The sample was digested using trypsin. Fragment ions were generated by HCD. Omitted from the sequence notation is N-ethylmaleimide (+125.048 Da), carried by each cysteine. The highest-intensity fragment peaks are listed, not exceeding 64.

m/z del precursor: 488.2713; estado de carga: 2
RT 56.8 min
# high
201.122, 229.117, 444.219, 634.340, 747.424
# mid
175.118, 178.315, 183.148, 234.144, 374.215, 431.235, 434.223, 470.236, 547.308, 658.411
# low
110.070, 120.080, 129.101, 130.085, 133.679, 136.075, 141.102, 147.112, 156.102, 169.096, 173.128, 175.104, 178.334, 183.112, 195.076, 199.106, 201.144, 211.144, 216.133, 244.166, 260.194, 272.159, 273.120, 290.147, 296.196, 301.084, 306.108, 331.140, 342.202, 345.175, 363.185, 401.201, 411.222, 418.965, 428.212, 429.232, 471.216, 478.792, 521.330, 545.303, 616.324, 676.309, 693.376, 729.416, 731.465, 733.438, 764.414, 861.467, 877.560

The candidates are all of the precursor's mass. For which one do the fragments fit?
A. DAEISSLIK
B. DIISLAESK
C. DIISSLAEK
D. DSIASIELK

B

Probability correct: 0.99
Fragment annotation: 129.101 (y1-H2O), 130.085 (y1-NH3), 147.112 (y1), 201.122 (a2), 216.133 (y2-H2O), 229.117 (b2), 234.144 (y2), 272.159 (internal SLA), 342.202 (b3), 345.175 (y3-H2O), 363.185 (y3), 374.215 (y7^2), 401.201 (internal SLAE), 411.222 (b4-H2O), 429.232 (b4), 434.223 (y4), 547.308 (y5), 616.324 (y6-H2O), 634.340 (y6), 729.416 (y7-H2O), 747.424 (y7)